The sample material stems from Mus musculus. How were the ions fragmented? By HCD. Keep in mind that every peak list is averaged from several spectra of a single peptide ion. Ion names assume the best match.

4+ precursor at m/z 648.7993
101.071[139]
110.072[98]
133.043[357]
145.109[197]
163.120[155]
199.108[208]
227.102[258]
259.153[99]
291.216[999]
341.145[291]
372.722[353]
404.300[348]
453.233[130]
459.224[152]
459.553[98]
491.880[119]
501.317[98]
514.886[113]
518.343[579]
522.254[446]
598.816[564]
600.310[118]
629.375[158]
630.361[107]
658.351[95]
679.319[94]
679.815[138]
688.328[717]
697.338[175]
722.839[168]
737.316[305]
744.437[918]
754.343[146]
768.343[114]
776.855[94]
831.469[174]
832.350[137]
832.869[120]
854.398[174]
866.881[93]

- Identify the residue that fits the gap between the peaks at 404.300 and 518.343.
  The two peaks differ by 114.043; this matches asparagine (N), residue mass 114.043.

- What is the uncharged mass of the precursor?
  2591.168 Da, from (m/z − 1.00728) × 4.

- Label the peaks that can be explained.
  101.07 (Imm-Q), 110.07 (Imm-H), 133.04 (Imm-C(cam)), 145.11 (intact tag), 199.11 (int. PT), 227.10 (int. PE), 259.15 (b1), 291.22 (y1), 341.15 (int. PEN), 372.72 (y5++), 404.30 (y2), 453.23 (b3), 491.88 (b12+++), 501.32 (y3-NH3), 518.34 (y3), 522.25 (b4-H3PO4), 629.38 (y4-H2O), 630.36 (y4-NH3), 688.33 (b12-H3PO4++), 737.32 (b12++), 744.44 (y5), 768.34 (b13-H3PO4++), 831.47 (y6)

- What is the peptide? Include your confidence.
  (+144.10)-NGHS(+79.97)PERPTASDC(+57.02)QSPENIK(+144.10)
Reliability: 95%
Could also be: -

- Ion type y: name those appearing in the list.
  y1, y2, y3, y5 and y6.

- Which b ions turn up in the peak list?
  b1, b3 and b12.

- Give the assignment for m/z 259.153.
  The peak at m/z 259.153 is b1: the first residue (N), charge 1+.